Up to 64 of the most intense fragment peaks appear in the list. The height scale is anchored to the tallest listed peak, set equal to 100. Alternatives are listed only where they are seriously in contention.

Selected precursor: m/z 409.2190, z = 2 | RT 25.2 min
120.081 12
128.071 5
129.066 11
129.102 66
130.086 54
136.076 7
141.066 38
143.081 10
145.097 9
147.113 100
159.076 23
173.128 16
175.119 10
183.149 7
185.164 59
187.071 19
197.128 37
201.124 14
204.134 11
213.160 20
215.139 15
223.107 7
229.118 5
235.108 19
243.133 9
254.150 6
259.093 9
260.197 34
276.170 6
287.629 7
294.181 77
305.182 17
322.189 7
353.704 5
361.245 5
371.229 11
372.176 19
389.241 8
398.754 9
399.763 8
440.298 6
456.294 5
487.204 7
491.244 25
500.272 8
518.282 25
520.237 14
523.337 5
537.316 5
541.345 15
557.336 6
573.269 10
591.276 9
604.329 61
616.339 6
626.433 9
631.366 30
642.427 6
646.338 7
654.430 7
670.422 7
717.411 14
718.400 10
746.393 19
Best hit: ADIEEIK
Assignment confidence: almost certain, 99%
Modified residues: none; Formula: C35H60N8O14; Calculated monoisotopic mass: 816.4229 Da; Precursor error: +0.7 ppm; Matched intensity: 38%; Cleavages seen: 6 of 6; Protein match: Nucleobindin-2 (NUCB2, P80303); Residues: 78-84; Organism: Homo sapiens; Precursor neutral mass: 816.423 Da; Order not shown by the fragments: none
Fragment ions: y1-H2O at 129.102; y1-NH3 at 130.086; y1 at 147.113; a2 at 159.076; b2 at 187.071; y2 at 260.197; y3-H2O at 371.229; int. IEE at 372.176; y3 at 389.241; int. DIEE at 487.204; y4-H2O at 500.272; y4 at 518.282; y5 at 631.366; y6 at 746.393

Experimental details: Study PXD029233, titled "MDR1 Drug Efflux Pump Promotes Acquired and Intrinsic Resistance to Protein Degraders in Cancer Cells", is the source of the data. Sample species: Homo sapiens. Recorded for this sample: strain: SUM159; material: cancer cells; resistance: MZ1-resistant; extract: total proteome. The protein sample was treated with trypsin for digestion. How were the ions fragmented? By HCD.